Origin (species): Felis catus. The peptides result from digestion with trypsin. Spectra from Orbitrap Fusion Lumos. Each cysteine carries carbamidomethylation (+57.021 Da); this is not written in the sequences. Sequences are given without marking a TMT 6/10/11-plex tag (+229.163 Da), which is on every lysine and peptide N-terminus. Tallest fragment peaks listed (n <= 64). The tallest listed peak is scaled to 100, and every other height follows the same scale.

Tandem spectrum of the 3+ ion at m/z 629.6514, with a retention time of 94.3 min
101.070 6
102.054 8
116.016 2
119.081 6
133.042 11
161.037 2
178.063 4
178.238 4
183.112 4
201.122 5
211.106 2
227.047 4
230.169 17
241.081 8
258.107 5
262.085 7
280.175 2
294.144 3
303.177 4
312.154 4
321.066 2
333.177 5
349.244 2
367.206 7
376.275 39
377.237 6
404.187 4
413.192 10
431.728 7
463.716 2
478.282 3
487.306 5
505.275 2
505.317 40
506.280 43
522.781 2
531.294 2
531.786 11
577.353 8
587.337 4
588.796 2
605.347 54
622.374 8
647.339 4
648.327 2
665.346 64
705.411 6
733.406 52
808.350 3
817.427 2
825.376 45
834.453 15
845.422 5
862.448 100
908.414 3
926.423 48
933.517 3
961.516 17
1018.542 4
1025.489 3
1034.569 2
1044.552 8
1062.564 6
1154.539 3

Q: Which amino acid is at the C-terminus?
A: Residue: lysine (K).

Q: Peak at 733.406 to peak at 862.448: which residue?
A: The step is 129.042; glutamate (E) has residue mass 129.043 and matches it.

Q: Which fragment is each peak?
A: immonium Q 101.070 | immonium E 102.054 | immonium C(cam) 133.042 | int(VT-H2O) 183.112 | int(VT) 201.122 | cleaved tag 230.169 | int(QE) 258.107 | int(TC) 262.085 | int(CC) 321.066 | y3 2+ 333.177 | a1 349.244 | y1 376.275 | b1 377.237 | y4-H2O 2+ 404.187 | y4 2+ 413.192 | y5 2+ 463.716 | a2 478.282 | y2-H2O 487.306 | y2 505.317 | b2 506.280 | a3 577.353 | b3-H2O 587.337 | b3 605.347 | y3-H2O 647.339 | y3 665.346 | a4 705.411 | b4 733.406 | y4-NH3 808.350 | y4 825.376 | a5 834.453 | b5-NH3 845.422 | b5 862.448 | y5-H2O 908.414 | y5 926.423 | a6 933.517 | b6 961.516 | y6 1025.489 | a7 1034.569 | b7-H2O 1044.552 | b7 1062.564 | y7 1154.539

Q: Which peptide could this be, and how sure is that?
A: FEVQEVTCCEK (almost certain)

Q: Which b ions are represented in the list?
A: b1, b2, b3, b4, b5, b6 and b7.

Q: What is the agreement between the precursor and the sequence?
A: Expected m/z 629.6513; deviation +0.2 ppm.

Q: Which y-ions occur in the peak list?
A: y1, y2, y3, y4, y5, y6 and y7.

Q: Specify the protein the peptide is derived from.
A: UPAR/Ly6 domain-containing protein (LOC102899673, A0ABI7VXQ9), residues 99 to 109.